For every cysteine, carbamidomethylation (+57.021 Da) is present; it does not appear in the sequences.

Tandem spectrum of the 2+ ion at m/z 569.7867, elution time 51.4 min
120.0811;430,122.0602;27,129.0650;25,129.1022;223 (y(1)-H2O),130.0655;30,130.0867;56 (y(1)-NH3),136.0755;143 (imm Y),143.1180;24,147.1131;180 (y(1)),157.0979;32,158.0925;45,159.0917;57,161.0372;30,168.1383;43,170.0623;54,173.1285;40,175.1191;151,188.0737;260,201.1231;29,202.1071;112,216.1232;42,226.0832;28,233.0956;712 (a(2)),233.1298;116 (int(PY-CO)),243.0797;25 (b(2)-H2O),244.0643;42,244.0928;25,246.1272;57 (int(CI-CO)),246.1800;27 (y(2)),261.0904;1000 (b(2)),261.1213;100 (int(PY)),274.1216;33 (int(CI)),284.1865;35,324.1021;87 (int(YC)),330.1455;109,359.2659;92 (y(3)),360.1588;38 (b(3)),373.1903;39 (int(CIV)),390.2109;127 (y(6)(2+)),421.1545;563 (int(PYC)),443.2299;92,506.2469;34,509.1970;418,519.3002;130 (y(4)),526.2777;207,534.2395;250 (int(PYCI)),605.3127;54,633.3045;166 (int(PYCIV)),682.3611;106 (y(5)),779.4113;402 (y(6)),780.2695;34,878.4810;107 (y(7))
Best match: MEVPYCIVK
Match confidence: 0.99
PTMs: only the fixed ones | Molecular formula: C51H83N11O14S2 | Mass error: +2.3 ppm | Bond coverage: 7 of 8 | Neutral mass: 1137.559 Da | Residues whose order the peaks leave open: M1-E2

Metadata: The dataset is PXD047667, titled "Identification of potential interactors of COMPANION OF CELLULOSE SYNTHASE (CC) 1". The sample was obtained from Arabidopsis thaliana. The sample: material: seedlings; time: 10 days growth; medium: liquid half-strength Murashige and Skoog with 1% sucrose; extract: microsomal fraction, anti-GFP immunoprecipitation. Digestion: trypsin. Spectra were acquired by HCD fragmentation; the instrument was Q Exactive HF.